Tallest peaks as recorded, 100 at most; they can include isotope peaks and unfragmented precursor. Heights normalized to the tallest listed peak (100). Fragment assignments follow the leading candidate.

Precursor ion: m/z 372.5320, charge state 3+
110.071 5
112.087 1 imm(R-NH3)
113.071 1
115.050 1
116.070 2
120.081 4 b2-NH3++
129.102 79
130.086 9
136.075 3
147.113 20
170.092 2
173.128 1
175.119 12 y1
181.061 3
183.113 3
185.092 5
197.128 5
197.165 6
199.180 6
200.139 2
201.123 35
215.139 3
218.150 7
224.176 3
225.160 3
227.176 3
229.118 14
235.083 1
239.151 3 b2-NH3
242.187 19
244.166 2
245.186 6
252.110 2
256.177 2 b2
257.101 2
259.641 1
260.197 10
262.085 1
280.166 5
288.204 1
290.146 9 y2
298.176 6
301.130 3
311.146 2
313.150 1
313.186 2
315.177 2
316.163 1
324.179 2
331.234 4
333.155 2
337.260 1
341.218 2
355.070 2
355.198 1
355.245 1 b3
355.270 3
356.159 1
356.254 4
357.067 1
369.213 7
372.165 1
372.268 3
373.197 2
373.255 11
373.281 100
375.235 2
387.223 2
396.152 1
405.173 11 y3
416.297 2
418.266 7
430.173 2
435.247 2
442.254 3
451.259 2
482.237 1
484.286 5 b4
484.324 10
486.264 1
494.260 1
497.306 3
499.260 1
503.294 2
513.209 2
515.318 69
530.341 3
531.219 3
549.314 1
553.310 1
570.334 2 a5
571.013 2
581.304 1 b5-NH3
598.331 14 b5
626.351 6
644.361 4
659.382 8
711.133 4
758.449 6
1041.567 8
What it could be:
* VRVENIDDR | 0.90
Modified residues: none
Molecular formula: C45H78N16O17
Monoisotopic mass: 1114.5731 Da
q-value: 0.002
Measured neutral mass: 1114.574 Da
Order taken from the database: V1-R2

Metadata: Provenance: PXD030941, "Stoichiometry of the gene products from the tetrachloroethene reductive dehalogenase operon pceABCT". Proteolysis: trypsin. Data were collected on Orbitrap Exploris 480.